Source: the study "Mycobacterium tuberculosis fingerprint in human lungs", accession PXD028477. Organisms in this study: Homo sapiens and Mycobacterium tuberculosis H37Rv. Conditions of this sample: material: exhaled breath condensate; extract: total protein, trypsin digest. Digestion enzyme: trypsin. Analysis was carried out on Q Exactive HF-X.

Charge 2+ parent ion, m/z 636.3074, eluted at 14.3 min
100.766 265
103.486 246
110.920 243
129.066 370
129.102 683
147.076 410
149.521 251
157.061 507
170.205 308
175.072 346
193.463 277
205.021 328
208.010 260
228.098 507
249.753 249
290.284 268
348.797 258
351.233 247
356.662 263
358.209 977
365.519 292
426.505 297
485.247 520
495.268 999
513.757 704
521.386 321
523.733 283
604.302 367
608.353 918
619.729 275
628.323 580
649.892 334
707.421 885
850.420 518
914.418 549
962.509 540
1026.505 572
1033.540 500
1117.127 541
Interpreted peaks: 358.21 y4; 495.27 y5 +H; 608.35 y6 +I; 707.42 y7 +V; 485.25 y9(2+) +N[Deamidated]M[Oxidation]; 1026.51 y10 +G; 513.76 y10(2+); 175.07 b2 +SS; 129.10 y1-18; 962.51 y10-64; 1033.54 y11-64; 157.06 b2-18; 228.10 b3-18; 147.08 a2; 129.07 int AG
Peptide call: SSAGN[Deamidated]M[Oxidation]VIHGGPK, high
Chemical formula: C52H86N16O19S | Calculated mass: 1270.5976 Da | Precursor mass error: +2.1 ppm | Matched intensity: 55% | Bonds covered: 7 of 12 | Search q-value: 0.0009 | Protein match: ESX-3 secretion system protein EccC3 (eccC3, P9WNA9) | Protein's organism: Mycobacterium tuberculosis | Observed mass: 1270.600 Da